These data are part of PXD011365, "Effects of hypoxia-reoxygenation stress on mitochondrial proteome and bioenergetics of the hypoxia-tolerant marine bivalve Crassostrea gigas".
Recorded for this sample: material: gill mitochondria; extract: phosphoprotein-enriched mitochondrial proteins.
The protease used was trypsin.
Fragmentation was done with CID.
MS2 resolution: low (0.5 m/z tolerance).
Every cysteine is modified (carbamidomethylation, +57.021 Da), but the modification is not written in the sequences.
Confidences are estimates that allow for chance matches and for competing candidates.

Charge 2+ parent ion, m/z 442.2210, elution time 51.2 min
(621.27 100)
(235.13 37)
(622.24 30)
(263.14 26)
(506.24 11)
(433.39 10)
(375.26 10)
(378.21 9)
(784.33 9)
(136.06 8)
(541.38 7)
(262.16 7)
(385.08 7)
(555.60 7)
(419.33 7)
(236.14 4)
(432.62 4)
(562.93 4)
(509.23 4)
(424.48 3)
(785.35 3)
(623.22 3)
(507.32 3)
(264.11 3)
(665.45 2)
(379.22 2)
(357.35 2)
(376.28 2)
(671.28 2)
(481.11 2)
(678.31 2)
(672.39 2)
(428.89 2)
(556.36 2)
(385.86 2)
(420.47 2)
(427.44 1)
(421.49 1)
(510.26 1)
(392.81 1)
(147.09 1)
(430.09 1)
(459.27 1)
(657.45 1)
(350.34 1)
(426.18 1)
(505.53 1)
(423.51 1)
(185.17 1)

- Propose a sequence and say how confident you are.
    VYDMISR | 0.99

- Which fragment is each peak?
  y5: 621.27
a2: 235.13
b2: 263.14
y4: 506.24
precursor-H2O++: 433.39
y3: 375.26
b3: 378.21
y6: 784.33
immonium Y: 136.06
y2: 262.16
b4: 509.23
y6 13C: 785.35
y4 13C: 507.32
b3 13C: 379.22
y3 13C: 376.28
b4 13C: 510.26

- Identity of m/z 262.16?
  The annotation at m/z 262.16 is y2, which stands for the last 2 residues (SR), charge 1+.

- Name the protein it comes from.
  RNA helicase (A0A8W8IZS0), residues 174 to 180; the same sequence is also encoded elsewhere (other genes: 1).

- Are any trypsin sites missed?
  No missed cleavages.